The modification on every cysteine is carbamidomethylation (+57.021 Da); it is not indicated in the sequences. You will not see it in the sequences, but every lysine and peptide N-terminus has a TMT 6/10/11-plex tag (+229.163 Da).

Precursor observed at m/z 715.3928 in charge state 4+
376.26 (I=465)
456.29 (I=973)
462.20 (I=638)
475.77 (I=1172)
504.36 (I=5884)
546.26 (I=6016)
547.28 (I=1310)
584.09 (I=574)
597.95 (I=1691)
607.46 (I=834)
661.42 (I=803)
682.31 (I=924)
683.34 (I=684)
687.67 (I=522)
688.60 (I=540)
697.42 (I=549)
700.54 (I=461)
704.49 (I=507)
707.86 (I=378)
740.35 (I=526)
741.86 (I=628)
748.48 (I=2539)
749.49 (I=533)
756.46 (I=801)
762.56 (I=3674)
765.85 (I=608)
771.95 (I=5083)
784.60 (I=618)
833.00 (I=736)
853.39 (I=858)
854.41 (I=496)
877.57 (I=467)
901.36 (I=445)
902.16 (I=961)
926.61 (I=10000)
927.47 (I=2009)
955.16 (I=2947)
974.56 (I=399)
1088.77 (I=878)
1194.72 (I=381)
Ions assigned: {"376.26": "y1 +K", "546.26": "y3 +P(+15.99)G", "740.35": "y5 +GH", "853.39": "y6 +P(+15.99)", "475.77": "y7(2+) +P", "504.36": "y8(2+) +G", "682.31": "y12(2+)", "833.00": "y15(2+) +P(+15.99)GM", "974.56": "y18(2+) +P(+15.99)GL", "456.29": "b5(2+)", "1194.72": "b8 +P(+15.99)GL", "597.95": "b8(2+)", "748.48": "b11(2+) +P(+15.99)GM", "926.61": "b15(2+)", "955.16": "b16(2+) +G", "1088.77": "b19(2+) +PP(+15.99)G", "771.95": "b20(3+) +H", "547.28": "y3+i", "854.41": "y6+i"}
Hits:
1. GPLGKP(+15.99)GLP(+15.99)GMP(+15.99)GADGPP(+15.99)GHP(+15.99)GK (tentative, 55%)
2. GPLGKP(+15.99)GLPGM(+15.99)P(+15.99)GADGPP(+15.99)GHP(+15.99)GK (doubtful, 10%)
Localization is not certain.
Neutral mass: 2857.542 Da

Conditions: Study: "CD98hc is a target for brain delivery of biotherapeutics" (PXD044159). The analysed material came from Homo sapiens. Brain capillaries lysed in DDM buffer, sonicated, reduced/alkylated, TCA-precipitated, LysC/trypsin digested, TMT 10-plex labelled, pooled, high-pH reversed-phase fractionated into 8 fractions; LC-MS2/MS3 on Orbitrap Fusion. For digestion, trypsin was used. Instrument: Orbitrap Fusion (fragmentation by CID). Fragment m/z values are accurate only to about 0.5.